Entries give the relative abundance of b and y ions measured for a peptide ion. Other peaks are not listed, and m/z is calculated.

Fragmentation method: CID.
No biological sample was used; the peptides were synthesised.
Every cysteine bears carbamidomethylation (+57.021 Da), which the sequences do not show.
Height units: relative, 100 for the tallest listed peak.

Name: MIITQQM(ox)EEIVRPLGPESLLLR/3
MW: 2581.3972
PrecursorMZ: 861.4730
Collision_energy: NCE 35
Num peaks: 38
245.132 1 b2
358.216 4 b3
414.253 1 y7^2+
459.264 3 b4
514.371 1 y4
547.832 3 y10^2+
587.322 3 b5
601.403 3 y5
625.883 28 y11^2+
675.417 11 y12^2+
715.381 6 b6
730.446 6 y6
731.959 10 y13^2+
744.881 6 b12^2+
793.407 3 b13^2+
796.480 12 y14^2+
827.499 5 y7
849.950 6 b14^2+
878.460 4 b15^2+
884.520 4 y8
926.987 1 b16^2+
934.519 14 y16^2+
991.459 4 b8
997.604 2 y9
998.548 32 y17^2+
1035.024 2 b18^2+
1062.578 25 y18^2+
1091.566 2 b19^2+
1094.657 10 y10
1113.102 100 y19^2+
1120.501 4 b9
1148.108 2 b20^2+
1169.644 41 y20^2+
1204.650 2 b21^2+
1226.186 2 y21^2+
1233.585 3 b10
1250.758 1 y11
1332.654 4 b11

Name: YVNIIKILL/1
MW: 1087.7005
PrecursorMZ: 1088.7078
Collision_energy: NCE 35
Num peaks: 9
377.182 7 b3
486.365 7 y4
490.266 17 b4
599.449 4 y5
603.350 26 b5
731.445 8 b6
826.576 22 y7
844.529 100 b7
957.613 95 b8

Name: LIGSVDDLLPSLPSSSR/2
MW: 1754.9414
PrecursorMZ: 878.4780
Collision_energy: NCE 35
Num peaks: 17
533.268 24 y5
585.324 1 b6
646.352 3 y6
700.351 4 b7
733.384 3 y7
765.394 2 y15^2+
813.435 10 b8
830.437 100 y8
926.519 17 b9
943.521 16 y9
1056.605 3 y10
1110.604 2 b11
1171.632 3 y11
1223.688 8 b12
1286.659 5 y12
1385.727 1 y13
1529.781 1 y15

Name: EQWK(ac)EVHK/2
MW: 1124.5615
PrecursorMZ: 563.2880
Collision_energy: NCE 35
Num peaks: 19
256.645 1 y4^2+
258.108 22 b2
284.172 19 y2
341.698 3 y5^2+
372.172 2 b5^2+
383.240 23 y3
421.706 3 b6^2+
434.737 34 y6^2+
444.188 13 b3
490.235 13 b7^2+
498.767 47 y7^2+
512.283 64 y4
614.293 3 b4
682.388 53 y5
743.336 9 b5
842.404 14 b6
868.468 100 y6
979.463 49 b7
996.526 6 y7

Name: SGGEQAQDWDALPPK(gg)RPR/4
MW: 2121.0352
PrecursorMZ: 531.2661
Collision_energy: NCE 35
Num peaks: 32
175.119 2 y1
202.082 1 b3
272.172 1 y2
288.844 3 y6^3+
326.538 5 y7^3+
331.125 7 b4
350.217 2 y8^3+
384.235 3 y5^2+
388.560 4 y9^3+
428.273 2 y3
432.762 100 y6^2+
450.586 19 y10^3+
459.183 22 b5
489.304 65 y7^2+
524.822 39 y8^2+
531.615 1 y12^3+
555.294 21 y13^3+
582.336 93 y9^2+
597.980 11 y14^3+
617.631 5 b16^3+
640.994 6 y15^3+
649.982 1 b17^3+
658.279 18 b7
670.411 7 y4
675.375 36 y10^2+
679.008 3 y17^3+
732.889 45 y11^2+
773.306 19 b8
796.918 6 y12^2+
959.385 2 b9
1074.412 2 b10
1145.449 7 b11

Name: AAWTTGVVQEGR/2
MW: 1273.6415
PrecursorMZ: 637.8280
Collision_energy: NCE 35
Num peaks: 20
232.140 9 y2
329.161 12 b3
361.183 20 y3
372.704 1 y7^2+
430.208 16 b4
473.751 3 y9^2+
489.242 57 y4
531.256 18 b5
566.791 87 y10^2+
588.278 89 b6
602.309 5 y11^2+
687.346 55 b7
744.400 100 y7
786.414 30 b8
845.448 47 y8
914.473 12 b9
946.495 37 y9
1043.516 11 b10
1100.537 5 b11
1132.575 2 y10

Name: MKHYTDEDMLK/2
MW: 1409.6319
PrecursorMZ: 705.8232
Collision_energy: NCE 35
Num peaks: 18
260.143 10 b2
391.237 7 y3
397.202 3 b3
506.264 4 y4
560.265 7 b4
576.228 100 b9^2+
632.770 6 b10^2+
635.307 13 y5
640.303 7 y10^2+
661.313 4 b5
750.334 6 y6
776.340 8 b6
851.382 23 y7
905.382 3 b7
1014.445 37 y8
1020.409 9 b8
1151.450 52 b9
1264.534 9 b10

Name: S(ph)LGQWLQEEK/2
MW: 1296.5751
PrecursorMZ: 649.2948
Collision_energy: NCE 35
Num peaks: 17
276.155 42 y2
281.090 11 b2
338.111 7 b3
405.198 34 y3
416.714 5 y6^2+
466.170 28 b4
480.743 100 y7^2+
509.254 15 y8^2+
533.257 79 y4
565.796 4 y9^2+
765.333 6 b6
832.420 100 y6
893.392 7 b7
960.479 41 y7
1017.500 35 y8
1022.434 7 b8
1151.477 5 b9

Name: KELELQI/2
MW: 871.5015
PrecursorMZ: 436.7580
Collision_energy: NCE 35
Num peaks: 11
132.102 16 y1
258.145 1 b2
260.160 11 y2
307.181 2 b5^2+
371.229 64 b3
373.245 14 y3
500.271 23 b4
502.287 5 y4
613.356 34 b5
615.371 2 y5
741.414 100 b6